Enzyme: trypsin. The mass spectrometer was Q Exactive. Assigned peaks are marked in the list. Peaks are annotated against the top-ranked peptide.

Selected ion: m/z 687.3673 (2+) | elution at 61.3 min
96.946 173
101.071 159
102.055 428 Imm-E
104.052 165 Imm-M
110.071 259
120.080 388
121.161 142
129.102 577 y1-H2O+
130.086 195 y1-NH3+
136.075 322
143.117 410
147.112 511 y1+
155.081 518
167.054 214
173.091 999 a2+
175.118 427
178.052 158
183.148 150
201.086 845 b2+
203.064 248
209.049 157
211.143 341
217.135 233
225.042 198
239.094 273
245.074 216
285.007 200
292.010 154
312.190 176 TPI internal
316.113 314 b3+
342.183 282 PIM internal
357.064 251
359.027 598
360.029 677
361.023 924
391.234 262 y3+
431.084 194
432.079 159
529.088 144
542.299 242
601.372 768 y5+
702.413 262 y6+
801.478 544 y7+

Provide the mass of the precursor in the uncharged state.
1372.720 Da, i.e. (m/z − 1.00728) × 2.

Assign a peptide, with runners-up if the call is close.
AEDSGIVTPIMIK - high, 99%

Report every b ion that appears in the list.
b2 and b3.

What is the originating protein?
D-xylulose 5-phosphate/D-fructose 6-phosphate phosphoketolase (NITMOv2_3892, A0A0K2GHE8), residues 248 to 260.